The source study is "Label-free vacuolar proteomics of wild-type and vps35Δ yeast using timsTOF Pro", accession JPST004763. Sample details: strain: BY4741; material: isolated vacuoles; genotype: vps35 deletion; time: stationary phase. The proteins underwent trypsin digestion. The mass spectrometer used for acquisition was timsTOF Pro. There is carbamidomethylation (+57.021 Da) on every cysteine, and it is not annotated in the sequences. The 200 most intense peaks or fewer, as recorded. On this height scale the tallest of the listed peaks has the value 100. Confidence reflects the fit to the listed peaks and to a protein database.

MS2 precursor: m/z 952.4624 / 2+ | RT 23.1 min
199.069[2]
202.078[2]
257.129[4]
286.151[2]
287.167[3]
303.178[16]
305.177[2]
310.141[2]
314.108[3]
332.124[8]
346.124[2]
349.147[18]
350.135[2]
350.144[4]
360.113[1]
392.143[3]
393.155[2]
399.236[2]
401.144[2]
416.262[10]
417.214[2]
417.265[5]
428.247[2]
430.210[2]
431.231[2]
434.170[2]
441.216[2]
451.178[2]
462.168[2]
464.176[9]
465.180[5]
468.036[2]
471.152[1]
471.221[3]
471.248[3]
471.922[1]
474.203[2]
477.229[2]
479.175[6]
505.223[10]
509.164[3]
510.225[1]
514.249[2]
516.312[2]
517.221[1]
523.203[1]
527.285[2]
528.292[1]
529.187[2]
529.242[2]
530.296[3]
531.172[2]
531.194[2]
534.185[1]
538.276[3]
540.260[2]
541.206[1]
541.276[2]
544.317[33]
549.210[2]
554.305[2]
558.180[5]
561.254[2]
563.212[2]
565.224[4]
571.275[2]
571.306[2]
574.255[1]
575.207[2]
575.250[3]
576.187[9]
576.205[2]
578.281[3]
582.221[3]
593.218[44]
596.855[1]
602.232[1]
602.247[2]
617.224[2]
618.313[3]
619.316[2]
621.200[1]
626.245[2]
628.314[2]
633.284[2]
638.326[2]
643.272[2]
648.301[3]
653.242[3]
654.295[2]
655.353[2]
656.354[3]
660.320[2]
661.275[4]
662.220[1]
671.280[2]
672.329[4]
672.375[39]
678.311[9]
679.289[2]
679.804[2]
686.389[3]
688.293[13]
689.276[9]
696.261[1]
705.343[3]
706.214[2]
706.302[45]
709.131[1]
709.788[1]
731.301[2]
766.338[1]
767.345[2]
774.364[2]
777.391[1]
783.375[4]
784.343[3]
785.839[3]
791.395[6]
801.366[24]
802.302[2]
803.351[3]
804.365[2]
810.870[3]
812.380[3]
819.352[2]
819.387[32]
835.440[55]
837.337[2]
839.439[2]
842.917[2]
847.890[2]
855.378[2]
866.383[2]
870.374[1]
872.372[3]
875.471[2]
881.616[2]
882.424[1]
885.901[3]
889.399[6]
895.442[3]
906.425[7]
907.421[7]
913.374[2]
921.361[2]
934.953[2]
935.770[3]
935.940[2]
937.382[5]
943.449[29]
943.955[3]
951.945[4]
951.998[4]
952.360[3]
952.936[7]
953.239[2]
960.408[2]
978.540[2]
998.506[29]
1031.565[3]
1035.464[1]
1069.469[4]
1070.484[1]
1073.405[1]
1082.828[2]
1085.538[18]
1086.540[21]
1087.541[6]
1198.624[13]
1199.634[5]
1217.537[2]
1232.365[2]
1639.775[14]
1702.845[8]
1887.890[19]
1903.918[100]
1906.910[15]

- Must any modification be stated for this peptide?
  The answer is no.

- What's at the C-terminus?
  It is arginine (R).

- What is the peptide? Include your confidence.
  NSFDELLSYYQQIQR (confidence 99%)

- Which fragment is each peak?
  202.078	b2
286.151	y2-17
303.178	y2
332.124	b3-17
349.147	b3
350.135	SFD internal
392.143	FDE internal
399.236	y3-17
416.262	y3
417.265	y3+i
464.176	b4
465.180	b4+i
479.175	SFDE internal
527.285	y4-17
544.317	y4
565.224	a5
575.207	b5-18
576.187	b5-17
593.218	b5
655.353	y5-17
656.354	y10^2
672.375	y5
678.311	a6
688.293	b6-18
689.276	b6-17
706.302	b6
791.395	a7
801.366	b7-18
819.387	b7
835.440	y6
842.917	y13-18^2
889.399	b8-17
895.442	y14^2
906.425	b8
907.421	b8+i
943.449	precursor-18^2
943.955	precursor-18^2+i
998.506	y7
1069.469	b9
1085.538	y8
1086.540	y8+i
1087.541	y8+2i
1198.624	y9
1199.634	y9+i
1702.845	y13
1903.918	precursor

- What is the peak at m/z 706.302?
  For m/z 706.302, the assignment is b6: the first 6 residues (NSFDEL), charge 1+.

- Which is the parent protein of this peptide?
  Ras-like protein 1 (RAS1, P01119), residues 95 to 109.

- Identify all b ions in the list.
  b2, b3, b4, b5, b6, b7, b8 and b9.